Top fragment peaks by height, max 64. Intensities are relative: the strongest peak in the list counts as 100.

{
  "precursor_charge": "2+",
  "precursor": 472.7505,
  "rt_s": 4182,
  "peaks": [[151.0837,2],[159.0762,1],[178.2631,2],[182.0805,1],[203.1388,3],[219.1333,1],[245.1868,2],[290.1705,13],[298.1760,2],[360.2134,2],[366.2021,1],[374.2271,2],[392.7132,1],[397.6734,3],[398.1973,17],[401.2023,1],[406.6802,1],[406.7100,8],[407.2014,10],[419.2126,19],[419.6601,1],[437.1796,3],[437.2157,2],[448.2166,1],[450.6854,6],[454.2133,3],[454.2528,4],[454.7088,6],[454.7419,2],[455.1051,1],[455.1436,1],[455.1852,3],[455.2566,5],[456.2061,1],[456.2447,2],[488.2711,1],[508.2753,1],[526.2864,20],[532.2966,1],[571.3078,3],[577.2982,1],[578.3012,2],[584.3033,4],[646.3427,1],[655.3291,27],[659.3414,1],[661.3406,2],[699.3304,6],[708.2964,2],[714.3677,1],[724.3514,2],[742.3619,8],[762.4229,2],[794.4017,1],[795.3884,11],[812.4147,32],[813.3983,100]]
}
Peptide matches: {"PVSELESAL": "about even, 50%", "PVSELESAI": "about even, 50%"}
The sequence fits with Ile and with Leu.
Measured neutral mass: 943.486 Da
Identified fragments for the first candidate: SA internal at 159.0762 | y2 at 203.1388 | y3 at 290.1705 | y4-H2O at 401.2023 | y4 at 419.2126 | b5-H2O at 508.2753 | b5 at 526.2864 | y5 at 532.2966 | b6 at 655.3291 | y6 at 661.3406 | a7 at 714.3677 | b7-H2O at 724.3514 | b7 at 742.3619 | b8-H2O at 795.3884 | b8 at 813.3983

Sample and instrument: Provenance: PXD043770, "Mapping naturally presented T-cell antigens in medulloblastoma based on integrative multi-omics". The analysed material came from Homo sapiens. Sample conditions: material: brain tumor tissue; clinical group: medulloblastoma; extract: HLA class I immunoprecipitation (W6/32). Digestion enzyme: none used. Spectra were recorded on Orbitrap Fusion Lumos using CID fragmentation.